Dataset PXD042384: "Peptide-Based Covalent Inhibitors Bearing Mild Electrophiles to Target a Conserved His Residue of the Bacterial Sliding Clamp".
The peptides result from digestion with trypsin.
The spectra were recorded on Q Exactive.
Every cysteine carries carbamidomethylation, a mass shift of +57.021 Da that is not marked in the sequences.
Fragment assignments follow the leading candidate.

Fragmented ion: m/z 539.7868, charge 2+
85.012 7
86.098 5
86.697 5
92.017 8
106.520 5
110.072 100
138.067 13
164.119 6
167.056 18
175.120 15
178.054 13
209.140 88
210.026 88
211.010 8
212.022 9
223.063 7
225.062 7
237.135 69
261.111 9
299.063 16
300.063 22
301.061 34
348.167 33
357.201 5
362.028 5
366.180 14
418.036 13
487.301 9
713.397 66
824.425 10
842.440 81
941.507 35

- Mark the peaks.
  175.12	y1 +R
487.30	y4 +QAL
713.40	y6 +PE
357.20	y6 2+
842.44	y7 +E
941.51	y8 +V
237.14	b2 +HV
366.18	b3 +E
824.43	y7-H2O
348.17	b3-H2O
209.14	a2
86.10	imm L/I
110.07	imm H

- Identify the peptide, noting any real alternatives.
  HVEPEQALR
Conf.: almost certain

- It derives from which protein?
  Thiamine-monophosphate kinase (thiL, P0AGG0), residues 248 to 256.

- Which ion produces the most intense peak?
  m/z 110.072: imm H, the immonium ion of histidine.